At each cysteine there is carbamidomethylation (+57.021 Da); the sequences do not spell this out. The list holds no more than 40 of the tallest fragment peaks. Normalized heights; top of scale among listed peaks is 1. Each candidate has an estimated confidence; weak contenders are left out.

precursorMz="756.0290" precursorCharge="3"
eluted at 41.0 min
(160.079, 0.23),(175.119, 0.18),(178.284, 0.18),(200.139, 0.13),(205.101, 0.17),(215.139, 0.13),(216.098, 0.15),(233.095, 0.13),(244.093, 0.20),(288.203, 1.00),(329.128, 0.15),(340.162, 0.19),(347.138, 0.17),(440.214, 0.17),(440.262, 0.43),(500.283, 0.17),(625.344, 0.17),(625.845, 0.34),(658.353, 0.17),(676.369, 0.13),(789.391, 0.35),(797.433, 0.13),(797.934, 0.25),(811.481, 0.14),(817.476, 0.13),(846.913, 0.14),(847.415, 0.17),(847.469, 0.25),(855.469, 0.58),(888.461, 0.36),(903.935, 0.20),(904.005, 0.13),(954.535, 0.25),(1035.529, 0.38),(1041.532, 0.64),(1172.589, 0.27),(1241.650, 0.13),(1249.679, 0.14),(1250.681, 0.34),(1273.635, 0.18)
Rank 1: MTNLNYQQTHFVMSAPDIR (confidence 0.99)
Chemical formula: C98H152N28O30S2 | Theoretical neutral mass: 2265.0671 Da | Explained intensity: 44% | Bond coverage: 13 of 18 | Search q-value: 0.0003 | Protein: Probable GTP-binding protein EngB (engB, Q8X8H0) | Stretches of unproven order: M1-T2, Y6-Q8, S14-A15, P16-D17
Explained peaks:
175.12  y1
205.10  a2
216.10  int. TN
233.10  b2
288.20  y2
329.13  b3-H2O
347.14  b3
500.28  y4
658.35  y6
789.39  y7
846.91  y14++
847.42  y14++ isotope
888.46  y8
903.94  y15++
1035.53  y9
1172.59  y10
1273.64  y11

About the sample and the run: The sample was prepared from Escherichia coli. The sample: run type: fraction series; strain: K12; material: affinity pull-down eluate from cell lysate; genotype: SPA-tagged yacL; treatment: anti-FLAG pull-down, bait YacL; extract: sulfo-SDA crosslinked tryptic peptides, peptide size exclusion fraction; fraction: SEC fraction 08. The enzyme used for digestion was trypsin. The mass spectrometer was Orbitrap Fusion Lumos.